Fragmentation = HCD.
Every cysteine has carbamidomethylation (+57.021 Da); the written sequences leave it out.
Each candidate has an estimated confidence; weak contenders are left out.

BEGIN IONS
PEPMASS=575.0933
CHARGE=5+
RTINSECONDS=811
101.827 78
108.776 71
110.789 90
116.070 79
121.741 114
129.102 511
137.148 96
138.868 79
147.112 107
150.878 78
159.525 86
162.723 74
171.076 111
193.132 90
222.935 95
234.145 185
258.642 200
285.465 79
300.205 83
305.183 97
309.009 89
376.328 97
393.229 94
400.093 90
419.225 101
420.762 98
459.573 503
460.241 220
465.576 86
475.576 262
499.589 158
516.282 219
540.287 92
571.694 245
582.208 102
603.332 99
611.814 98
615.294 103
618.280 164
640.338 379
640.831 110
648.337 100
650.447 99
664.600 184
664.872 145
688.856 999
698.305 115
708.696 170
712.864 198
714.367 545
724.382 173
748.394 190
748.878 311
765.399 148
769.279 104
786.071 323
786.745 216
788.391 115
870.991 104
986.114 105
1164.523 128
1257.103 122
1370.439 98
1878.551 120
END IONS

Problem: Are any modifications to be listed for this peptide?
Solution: No, there is none to report.

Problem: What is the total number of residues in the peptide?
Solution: Number of residues: 27.

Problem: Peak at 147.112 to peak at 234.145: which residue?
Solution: Spacing 87.033 -> serine (S), residue mass 87.032.

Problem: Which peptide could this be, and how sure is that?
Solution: TDKGESLGIKHEEAPGHRPTTNPNASK
Match confidence: 0.99

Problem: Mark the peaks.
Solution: 129.102 = y(1)-H2O, 147.112 = y(1), 234.145 = y(2), 258.642 = y(5)++, 305.183 = y(3), 419.225 = y(4), 459.573 = y(13)+++, 475.576 = b(13)+++, 516.282 = y(5), 571.694 = p-NH3^5, 611.814 = y(11)++, 618.280 = b(6), 640.338 = y(12)++, 648.337 = b(12)++, 688.856 = y(13)++, 712.864 = b(13)++, 714.367 = b(20)+++, 724.382 = y(14)++, 786.071 = b(22)+++, 788.391 = b(8)